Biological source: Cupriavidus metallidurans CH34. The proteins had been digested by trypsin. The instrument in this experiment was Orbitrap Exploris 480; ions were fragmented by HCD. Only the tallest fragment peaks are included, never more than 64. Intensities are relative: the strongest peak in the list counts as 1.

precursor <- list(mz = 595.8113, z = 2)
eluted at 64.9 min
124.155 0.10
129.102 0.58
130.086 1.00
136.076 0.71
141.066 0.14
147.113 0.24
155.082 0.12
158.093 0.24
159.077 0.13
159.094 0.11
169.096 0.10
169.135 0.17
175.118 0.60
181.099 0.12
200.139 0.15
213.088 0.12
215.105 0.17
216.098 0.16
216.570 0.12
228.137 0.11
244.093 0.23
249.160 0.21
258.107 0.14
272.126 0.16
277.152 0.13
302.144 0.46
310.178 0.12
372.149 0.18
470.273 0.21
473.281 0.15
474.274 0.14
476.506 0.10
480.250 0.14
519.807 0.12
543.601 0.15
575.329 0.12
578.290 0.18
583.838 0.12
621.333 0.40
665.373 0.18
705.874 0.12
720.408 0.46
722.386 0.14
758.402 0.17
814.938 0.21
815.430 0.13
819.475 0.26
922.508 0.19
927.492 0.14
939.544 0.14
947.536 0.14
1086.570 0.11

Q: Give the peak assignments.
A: 175.118 (y1) | 474.274 (y4) | 621.333 (y5) | 720.408 (y6) | 819.475 (y7) | 947.536 (y8) | 244.093 (b2) | 372.149 (b3) | 158.093 (y1-NH3) | 216.098 (a2)

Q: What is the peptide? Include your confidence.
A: {"NEQVVFEVAR": "confident, 99%"}

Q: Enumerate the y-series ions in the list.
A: y1, y4, y5, y6, y7 and y8.

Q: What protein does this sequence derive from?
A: Large ribosomal subunit protein uL23 (rplW, Q1LI39), residues 31 to 40.